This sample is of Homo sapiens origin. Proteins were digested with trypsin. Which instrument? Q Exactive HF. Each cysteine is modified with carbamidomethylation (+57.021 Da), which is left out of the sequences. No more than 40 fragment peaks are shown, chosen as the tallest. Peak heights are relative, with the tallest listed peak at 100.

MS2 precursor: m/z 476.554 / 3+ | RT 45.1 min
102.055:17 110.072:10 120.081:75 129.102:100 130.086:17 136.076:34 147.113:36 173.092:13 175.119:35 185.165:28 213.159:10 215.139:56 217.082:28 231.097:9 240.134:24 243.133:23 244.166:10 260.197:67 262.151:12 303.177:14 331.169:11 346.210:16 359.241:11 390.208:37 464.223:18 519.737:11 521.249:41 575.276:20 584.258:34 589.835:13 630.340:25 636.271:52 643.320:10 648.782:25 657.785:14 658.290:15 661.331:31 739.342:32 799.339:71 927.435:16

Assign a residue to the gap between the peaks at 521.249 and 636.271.
Subtraction gives 115.022, which matches the residue mass of aspartate (D) (115.027).

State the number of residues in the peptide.
Its length is 12 residues.

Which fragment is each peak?
175.119 y1
303.177 y3
390.208 y4
521.249 y5
636.271 y6
799.339 y7
927.435 y8
464.223 y8(2+)
657.785 y11(2+)
243.133 b2
519.737 y9-18(2+)
584.258 y10-18(2+)
648.782 y11-18(2+)
215.139 a2
102.055 Imm-E
136.076 Imm-Y
658.290 y11(2+) isotope

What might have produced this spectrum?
{"LEEEKYDMSGAR": "near certain, 99%"}

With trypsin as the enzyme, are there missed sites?
The enzyme failed to cut after K5, giving a count of 1.